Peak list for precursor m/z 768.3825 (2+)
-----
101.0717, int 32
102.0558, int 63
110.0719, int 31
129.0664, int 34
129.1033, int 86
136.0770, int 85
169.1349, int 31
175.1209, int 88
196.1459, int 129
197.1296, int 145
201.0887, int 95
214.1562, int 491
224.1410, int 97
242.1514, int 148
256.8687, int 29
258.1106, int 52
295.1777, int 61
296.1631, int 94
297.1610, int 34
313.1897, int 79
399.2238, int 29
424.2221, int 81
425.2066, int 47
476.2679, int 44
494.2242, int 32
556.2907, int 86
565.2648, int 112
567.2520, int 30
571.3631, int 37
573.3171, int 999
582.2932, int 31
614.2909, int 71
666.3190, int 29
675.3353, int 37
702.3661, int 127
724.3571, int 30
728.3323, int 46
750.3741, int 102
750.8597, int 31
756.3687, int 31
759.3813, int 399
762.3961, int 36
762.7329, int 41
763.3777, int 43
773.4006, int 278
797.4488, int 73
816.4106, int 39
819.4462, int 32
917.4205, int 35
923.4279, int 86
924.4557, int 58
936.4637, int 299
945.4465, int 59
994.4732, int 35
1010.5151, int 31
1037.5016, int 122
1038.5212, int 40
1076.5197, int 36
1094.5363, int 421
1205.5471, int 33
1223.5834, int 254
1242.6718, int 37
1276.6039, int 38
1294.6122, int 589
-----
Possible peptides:
1) QIAEGTYAEPPFGR [0.99]
Monoisotopic mass: 1534.7416 Da
Mass error: +5.8 ppm
Explained intensity: 77%
Cleavages seen: 10 of 13
Protein match: Peptidase S54, rhomboid domain protein (DEACI_2549, A0A8S0W8K4)
Residues: 114-127
Species: Acididesulfobacillus acetoxydans
Order taken from the database: Q1-I2, P11-G13
Assigned peaks:
175.1209  y1
476.2679  y4
573.3171  y5
702.3661  y6
773.4006  y7
936.4637  y8
1037.5016  y9
1094.5363  y10
1223.5834  y11
1294.6122  y12
242.1514  b2
313.1897  b3
763.3777  b7
556.2907  y5-NH3
756.3687  y7-NH3
1076.5197  y10-H2O
1205.5471  y11-H2O
1276.6039  y12-H2O
224.1410  b2-H2O
295.1777  b3-H2O
296.1631  b3-NH3
424.2221  b4-H2O
425.2066  b4-NH3
582.2932  b6-H2O
816.4106  b8-H2O
945.4465  b9-H2O
101.0717  a1
214.1562  a2
759.3813  prec-H2O++
201.0887  internal-AE
258.1106  internal-AEG
102.0558  Imm-E
136.0770  Imm-Y

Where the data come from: The sample under study is from Acididesulfobacillus acetoxydans. Experimental condition: strain: DSM 29876; material: cells; medium: anoxic basal medium with glycerol and yeast extract; time: mid-exponential phase; treatment: nitrate as electron acceptor (20 mM nitrate). Proteolysis was carried out with trypsin. Instrument and fragmentation method: Orbitrap Exploris 480, HCD.